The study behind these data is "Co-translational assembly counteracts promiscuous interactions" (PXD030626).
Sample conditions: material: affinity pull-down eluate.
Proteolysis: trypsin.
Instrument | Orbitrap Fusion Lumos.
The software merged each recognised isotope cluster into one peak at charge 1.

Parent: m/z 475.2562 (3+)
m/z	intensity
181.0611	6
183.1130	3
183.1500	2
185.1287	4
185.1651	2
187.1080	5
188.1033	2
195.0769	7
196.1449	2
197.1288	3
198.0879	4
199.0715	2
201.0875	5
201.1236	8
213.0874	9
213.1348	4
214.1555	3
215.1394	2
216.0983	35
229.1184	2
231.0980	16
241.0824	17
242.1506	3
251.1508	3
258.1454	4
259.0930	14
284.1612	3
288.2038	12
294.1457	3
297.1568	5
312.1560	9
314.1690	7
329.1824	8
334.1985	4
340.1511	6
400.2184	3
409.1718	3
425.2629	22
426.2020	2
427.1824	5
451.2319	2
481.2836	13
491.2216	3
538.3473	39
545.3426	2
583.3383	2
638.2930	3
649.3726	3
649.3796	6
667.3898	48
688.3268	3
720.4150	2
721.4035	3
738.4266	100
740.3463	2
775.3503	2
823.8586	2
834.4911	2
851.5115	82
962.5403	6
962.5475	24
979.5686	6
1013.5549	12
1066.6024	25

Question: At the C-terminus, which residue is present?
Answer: Arginine, i.e. R.

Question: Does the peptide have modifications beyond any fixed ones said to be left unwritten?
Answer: Modifications to report: none.

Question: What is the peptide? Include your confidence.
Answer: EEVSQLAELHLR
Reliability: confident
Also possible: none found

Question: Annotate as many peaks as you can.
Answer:
mz,ion
185.13,int LA
187.11,int VS
188.10,int SQ-CO
198.09,int SQ-H2O
201.09,int AE
201.12,int EV-CO
213.13,y3²⁺
214.16,int QL-CO
216.10,int SQ
229.12,int EV
231.10,a2
241.08,b2-H2O
242.15,int QL
251.15,int LH
259.09,b2
288.20,y2
314.17,int LAE
329.18,int SQL
334.20,y5²⁺
340.15,b3-H2O
400.22,int SQLA
425.26,y3
427.18,b4-H2O
451.23,int AELH
481.28,y8-H2O²⁺
538.35,y4
583.34,y10²⁺
649.38,y5-H2O
667.39,y5
720.42,y6-H2O
721.40,y6-NH3
738.43,y6
740.35,b7-NH3
834.49,y7-NH3
851.51,y7
962.54,y8-NH3
979.57,y8
1066.60,y9

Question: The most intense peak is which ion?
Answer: You are looking at y6 at m/z 738.4266, which corresponds to the last 6 residues (AELHLR), charge 1+.

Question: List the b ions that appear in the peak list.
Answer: b2.

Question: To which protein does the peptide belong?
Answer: U3 small nucleolar RNA-associated protein 10 (UTP10, P42945), residues 838 to 849.

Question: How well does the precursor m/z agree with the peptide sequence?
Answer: Against the calculated m/z of 475.2562, the error is +0.1 ppm.